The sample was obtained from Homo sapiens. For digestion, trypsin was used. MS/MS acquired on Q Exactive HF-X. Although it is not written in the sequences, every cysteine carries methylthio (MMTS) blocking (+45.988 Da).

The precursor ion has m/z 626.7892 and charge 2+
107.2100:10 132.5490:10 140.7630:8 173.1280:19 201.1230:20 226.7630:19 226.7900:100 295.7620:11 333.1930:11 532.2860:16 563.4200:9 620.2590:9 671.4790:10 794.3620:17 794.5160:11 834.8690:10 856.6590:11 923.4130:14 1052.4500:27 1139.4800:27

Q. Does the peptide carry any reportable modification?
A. None to report.

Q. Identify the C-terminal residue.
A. Lysine (K)

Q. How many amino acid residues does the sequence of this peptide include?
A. 10 amino acid residues.

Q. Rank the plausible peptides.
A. ISEECIAQWK - 99%

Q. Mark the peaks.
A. [(173.1280, "a2+"), (201.1230, "b2+"), (333.1930, "y2+"), (532.2860, "y4+"), (794.3620, "y6+"), (923.4130, "y7+"), (1052.4500, "y8+"), (1139.4800, "y9+")]

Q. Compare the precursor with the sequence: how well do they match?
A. Referenced to the computed m/z of 626.7887, the error is +0.9 ppm.

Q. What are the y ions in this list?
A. y2, y4, y6, y7, y8 and y9.

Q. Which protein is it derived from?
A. Tyrosine--tRNA ligase, cytoplasmic (YARS1, P54577), residues 497 to 506.